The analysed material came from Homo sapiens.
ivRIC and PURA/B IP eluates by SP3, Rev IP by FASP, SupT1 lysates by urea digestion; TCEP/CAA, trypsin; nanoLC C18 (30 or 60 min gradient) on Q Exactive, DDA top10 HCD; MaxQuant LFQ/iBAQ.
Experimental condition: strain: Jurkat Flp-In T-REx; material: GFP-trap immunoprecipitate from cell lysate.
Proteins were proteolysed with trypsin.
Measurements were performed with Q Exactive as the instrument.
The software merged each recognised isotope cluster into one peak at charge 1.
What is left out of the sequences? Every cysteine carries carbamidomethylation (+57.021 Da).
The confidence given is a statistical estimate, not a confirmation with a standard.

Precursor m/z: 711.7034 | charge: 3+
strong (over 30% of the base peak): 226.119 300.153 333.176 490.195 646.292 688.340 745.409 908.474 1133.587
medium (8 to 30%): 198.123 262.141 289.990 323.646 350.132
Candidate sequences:
1. VM[Oxidation]ENVGLGALPQYGELLADK [very likely]
PTMs: oxidation on M2; Mass error: +2.8 ppm; Explained intensity: 84%; Source protein: B-cell lymphoma/leukemia 11B (BCL11B, Q9C0K0); Residues: 598-617; Species: Homo sapiens; Observed mass: 2132.088 Da
Peak labels: int PQ-CO at 198.123; int PQ at 226.119; y2 at 262.141; int GEL at 300.153; y3 at 333.176; b4 at 490.195; b6 at 646.292; y7 at 745.409; y8 at 908.474; y10 at 1133.587